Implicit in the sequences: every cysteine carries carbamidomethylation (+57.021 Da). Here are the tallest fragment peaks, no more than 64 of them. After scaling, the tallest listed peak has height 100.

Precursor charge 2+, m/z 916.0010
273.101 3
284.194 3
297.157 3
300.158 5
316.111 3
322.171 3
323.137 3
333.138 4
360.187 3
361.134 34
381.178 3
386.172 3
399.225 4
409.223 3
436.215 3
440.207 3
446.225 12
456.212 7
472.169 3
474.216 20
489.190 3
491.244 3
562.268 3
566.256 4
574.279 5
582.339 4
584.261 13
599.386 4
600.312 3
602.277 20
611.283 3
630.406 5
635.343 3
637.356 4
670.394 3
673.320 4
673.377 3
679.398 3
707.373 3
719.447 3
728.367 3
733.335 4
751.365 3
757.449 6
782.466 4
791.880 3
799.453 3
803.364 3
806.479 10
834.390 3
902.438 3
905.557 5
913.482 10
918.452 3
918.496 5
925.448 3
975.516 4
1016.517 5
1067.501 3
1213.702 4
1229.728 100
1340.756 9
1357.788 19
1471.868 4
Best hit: SSDAIQPNLVSFIAAGLK
Conf.: very likely, 90%
Molecular formula: C82H135N21O26 | Calculated mass: 1829.9887 Da | Mass error: -0.7 ppm | Explained intensity: 57% | Bond coverage: 6 of 17 | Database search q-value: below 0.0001 | Residues whose order the peaks leave open: S1-A4, P7-L9, F12-K18
Fragment annotation: 300.16 int. DAI, 361.13 b4, 446.23 a5, 456.21 b5-H2O, 474.22 b5, 602.28 b6, 670.39 y13-H2O^2, 679.40 y13^2, 719.45 y7, 806.48 y8, 905.56 y9, 1229.73 y12, 1340.76 y13-NH3, 1357.79 y13

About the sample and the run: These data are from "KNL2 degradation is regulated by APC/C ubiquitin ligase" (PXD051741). Origin (species): Arabidopsis thaliana. Sample conditions: extract: IgG bead affinity purification, in-gel tryptic digest. Protein digestion was performed with trypsin. Data acquired on maXis.